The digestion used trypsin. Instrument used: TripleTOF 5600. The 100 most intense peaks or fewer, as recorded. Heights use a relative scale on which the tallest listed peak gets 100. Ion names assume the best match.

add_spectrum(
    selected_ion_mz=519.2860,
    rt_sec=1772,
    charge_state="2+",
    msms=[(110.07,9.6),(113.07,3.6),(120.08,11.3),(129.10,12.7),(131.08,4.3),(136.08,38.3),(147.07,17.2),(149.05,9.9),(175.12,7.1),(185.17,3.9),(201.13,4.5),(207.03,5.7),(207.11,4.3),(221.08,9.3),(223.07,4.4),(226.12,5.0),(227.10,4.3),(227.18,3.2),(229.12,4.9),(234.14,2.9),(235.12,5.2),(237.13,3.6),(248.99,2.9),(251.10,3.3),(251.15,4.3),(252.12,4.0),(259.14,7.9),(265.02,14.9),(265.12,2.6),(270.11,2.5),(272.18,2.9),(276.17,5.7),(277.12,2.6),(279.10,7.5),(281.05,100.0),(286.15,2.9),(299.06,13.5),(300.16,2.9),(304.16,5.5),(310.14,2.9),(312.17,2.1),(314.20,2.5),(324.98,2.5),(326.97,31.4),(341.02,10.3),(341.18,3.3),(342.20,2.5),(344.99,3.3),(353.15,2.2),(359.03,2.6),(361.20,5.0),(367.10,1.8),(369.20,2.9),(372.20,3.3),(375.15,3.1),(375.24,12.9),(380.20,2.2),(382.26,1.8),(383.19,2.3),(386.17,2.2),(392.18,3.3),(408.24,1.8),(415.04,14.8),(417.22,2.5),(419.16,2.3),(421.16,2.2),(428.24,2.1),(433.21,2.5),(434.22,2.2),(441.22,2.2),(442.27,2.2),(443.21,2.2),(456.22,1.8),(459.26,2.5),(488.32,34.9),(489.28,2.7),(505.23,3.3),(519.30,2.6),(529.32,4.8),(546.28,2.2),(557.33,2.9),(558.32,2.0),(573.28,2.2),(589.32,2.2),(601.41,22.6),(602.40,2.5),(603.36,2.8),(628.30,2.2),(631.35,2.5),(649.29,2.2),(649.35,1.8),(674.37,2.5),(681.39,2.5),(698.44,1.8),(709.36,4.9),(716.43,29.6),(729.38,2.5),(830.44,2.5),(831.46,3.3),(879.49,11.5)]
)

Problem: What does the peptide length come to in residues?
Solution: 9 residues.

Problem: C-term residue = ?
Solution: Arginine, i.e. R.

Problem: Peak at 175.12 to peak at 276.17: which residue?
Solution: With a residue mass of 101.05, threonine (T) matches the gap of 101.05.

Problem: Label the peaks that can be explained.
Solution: 175.12 y1, 276.17 y2, 375.24 y3, 488.32 y4, 601.41 y5, 716.43 y6, 879.49 y7, 259.14 y2-NH3, 698.44 y6-H2O, 419.16 b4-H2O, 131.08 a2, 342.20 int(DIL), 392.18 int(YDI), 136.08 imm Y

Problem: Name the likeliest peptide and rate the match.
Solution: GTYDILVTR (confidence 99%)

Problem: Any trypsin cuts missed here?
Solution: No, none.

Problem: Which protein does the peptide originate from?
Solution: cAMP-dependent protein kinase type II-alpha regulatory subunit (PRKAR2A, G1U522), residues 179 to 187.

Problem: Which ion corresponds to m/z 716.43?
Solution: For m/z 716.43, the assignment is y6: the last 6 residues (DILVTR), charge 1+.

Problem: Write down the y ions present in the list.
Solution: y1, y2, y3, y4, y5, y6 and y7.